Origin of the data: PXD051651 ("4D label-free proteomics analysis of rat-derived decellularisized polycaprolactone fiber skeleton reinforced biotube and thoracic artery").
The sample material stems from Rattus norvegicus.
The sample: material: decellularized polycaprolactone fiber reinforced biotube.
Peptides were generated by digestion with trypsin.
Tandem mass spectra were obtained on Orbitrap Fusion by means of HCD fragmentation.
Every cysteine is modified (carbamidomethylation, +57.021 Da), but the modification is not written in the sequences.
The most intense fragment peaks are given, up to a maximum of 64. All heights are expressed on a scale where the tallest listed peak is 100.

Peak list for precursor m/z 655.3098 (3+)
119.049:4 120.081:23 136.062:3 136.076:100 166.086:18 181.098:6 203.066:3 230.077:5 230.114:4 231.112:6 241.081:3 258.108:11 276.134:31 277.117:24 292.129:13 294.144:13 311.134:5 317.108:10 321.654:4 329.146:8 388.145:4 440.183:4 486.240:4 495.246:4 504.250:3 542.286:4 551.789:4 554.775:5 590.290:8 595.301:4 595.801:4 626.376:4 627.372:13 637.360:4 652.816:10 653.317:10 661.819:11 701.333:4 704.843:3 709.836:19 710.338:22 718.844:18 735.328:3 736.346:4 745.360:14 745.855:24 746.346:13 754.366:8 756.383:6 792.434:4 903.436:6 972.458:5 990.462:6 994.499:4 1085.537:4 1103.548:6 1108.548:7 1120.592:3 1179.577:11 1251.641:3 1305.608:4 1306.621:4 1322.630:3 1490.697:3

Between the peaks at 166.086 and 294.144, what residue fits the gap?
Peak-to-peak difference 128.058; matches glutamine (Q), residue mass 128.059.

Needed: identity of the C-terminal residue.
That is phenylalanine (F).

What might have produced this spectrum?
QEAPPHIFSISDNAYQF (secure)

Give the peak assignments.
136.076 → imm Y
276.134 → y2-H2O
745.855 → b14-NH3++
277.117 → y2-NH3
120.081 → imm F
710.338 → b13-NH3++
709.836 → b13-H2O++
718.844 → b13++
166.086 → y1
745.360 → b14-H2O++
292.129 → internal YQ
294.144 → y2
661.819 → b12++
258.108 → b2
653.317 → b12-NH3++
652.816 → b12-H2O++
317.108 → internal SDN
329.146 → b3
754.366 → b14++
990.462 → b9-NH3
903.436 → b8-NH3
1103.548 → b10-NH3
230.077 → internal DN
311.134 → b3-H2O
1306.621 → b12-NH3 M+1
1305.608 → b12-NH3
388.145 → internal SDNA
440.183 → y3-NH3
230.114 → a2
495.246 → b9-H2O++
551.789 → b10-H2O++
595.801 → b11-NH3++
595.301 → b11-H2O++
321.654 → b6-H2O++
1322.630 → b12
203.066 → internal SD
241.081 → b2-NH3
1120.592 → b10
1490.697 → b14-NH3
504.250 → b9++

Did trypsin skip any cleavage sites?
Zero.

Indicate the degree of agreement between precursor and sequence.
The mass error is -1.8 ppm, as the calculated m/z is 655.3110.